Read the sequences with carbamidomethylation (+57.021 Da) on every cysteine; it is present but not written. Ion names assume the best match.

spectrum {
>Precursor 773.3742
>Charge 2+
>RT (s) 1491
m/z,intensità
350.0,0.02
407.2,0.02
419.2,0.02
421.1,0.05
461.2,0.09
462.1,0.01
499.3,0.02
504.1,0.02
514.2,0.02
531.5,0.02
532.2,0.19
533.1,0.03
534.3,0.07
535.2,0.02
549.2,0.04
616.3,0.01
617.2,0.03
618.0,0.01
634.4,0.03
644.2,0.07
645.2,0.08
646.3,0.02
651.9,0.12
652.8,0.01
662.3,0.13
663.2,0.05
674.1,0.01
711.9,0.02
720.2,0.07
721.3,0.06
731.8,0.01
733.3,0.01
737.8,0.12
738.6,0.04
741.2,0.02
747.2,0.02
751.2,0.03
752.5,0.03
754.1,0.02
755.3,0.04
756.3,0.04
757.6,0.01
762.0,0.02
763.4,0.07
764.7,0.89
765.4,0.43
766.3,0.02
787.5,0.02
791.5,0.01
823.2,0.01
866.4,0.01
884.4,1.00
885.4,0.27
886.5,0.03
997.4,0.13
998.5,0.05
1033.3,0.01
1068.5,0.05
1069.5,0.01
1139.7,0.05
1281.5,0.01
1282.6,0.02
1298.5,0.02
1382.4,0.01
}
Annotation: 884.4 [y7], 764.7 [parent-H2O(2+)], 885.4 [y7 iso1], 532.2 [b5-NH3], 997.4 [y8], 662.3 [b6], 651.9 [y11(2+)], 461.2 [b4-NH3], 645.2 [b6-NH3], 644.2 [b6-H2O], 998.5 [y8 iso1], 663.2 [b6 iso1], 1139.7 [y10], 1068.5 [y9], 549.2 [b5], 533.1 [b5-NH3 iso1], 741.2 [b7-H2O], 1298.5 [b11], 514.2 [y4], 646.3 [b6-NH3 iso1], 1069.5 [y9 iso1], 462.1 [b4-NH3 iso1]
Best match: QDYAAIPICHETK (confidence 99%)
Elemental formula: C67H104N18O22S; Precursor mass error: +2.9 ppm; Explained intensity: 68%; Order not fixed by the main ion series: Q1-D2, P7-C9, H10-E11, T12-K13

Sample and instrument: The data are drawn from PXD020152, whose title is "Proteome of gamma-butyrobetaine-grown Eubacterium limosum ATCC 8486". Sample: Eubacterium limosum. The sample: strain: ATCC 8486; genome: CP019962.1; material: cells; treatment: gamma-butyrobetaine as growth substrate; dose: 50 mM; medium: defined anaerobic low salt medium. Digestion enzyme: trypsin. Source instrument: Orbitrap Fusion. MS2 resolution: low (0.5 m/z tolerance).